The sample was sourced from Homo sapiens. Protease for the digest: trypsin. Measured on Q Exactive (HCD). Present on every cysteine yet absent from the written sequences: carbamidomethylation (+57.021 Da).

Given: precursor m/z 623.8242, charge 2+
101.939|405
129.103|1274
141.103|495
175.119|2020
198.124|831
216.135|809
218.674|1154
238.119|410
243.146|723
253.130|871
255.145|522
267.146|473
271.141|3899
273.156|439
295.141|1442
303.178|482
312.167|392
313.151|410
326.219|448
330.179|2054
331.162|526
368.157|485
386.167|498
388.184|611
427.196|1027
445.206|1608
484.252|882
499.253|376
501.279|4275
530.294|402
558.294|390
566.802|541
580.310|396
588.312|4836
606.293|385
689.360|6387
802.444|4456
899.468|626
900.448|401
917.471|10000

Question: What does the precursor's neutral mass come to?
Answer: Computed: 1245.634 Da. Method: (m/z − 1.00728) × 2.

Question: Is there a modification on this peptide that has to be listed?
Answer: Yes. To be listed: a diglycine remnant of ubiquitin on K2.

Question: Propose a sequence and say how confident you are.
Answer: SK(gg)DLTSPTQR
Chance of being right: 99%

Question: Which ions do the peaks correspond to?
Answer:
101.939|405 n/a
129.103|1274 n/a
141.103|495 n/a
175.119|2020 y1
198.124|831 n/a
216.135|809 n/a
218.674|1154 n/a
238.119|410 n/a
243.146|723 n/a
253.130|871 n/a
255.145|522 n/a
267.146|473 n/a
271.141|3899 n/a
273.156|439 n/a
295.141|1442 n/a
303.178|482 y2
312.167|392 b2-18
313.151|410 b2-17
326.219|448 n/a
330.179|2054 b2
331.162|526 n/a
368.157|485 n/a
386.167|498 n/a
388.184|611 n/a
427.196|1027 b3-18
445.206|1608 b3
484.252|882 y4-17
499.253|376 n/a
501.279|4275 y4
530.294|402 a4
558.294|390 b4
566.802|541 n/a
580.310|396 y9^2
588.312|4836 y5
606.293|385 n/a
689.360|6387 y6
802.444|4456 y7
899.468|626 y8-18
900.448|401 y8-17
917.471|10000 y8

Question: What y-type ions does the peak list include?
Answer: y1, y2, y4, y5, y6, y7, y8 and y9.

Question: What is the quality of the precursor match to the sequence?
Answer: With a calculated m/z of 623.8229, the error comes to +2.0 ppm.

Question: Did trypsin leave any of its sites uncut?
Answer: No site was missed.

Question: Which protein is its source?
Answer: Transforming growth factor beta-2 proprotein (TGFB2, P61812), residues 174 to 183.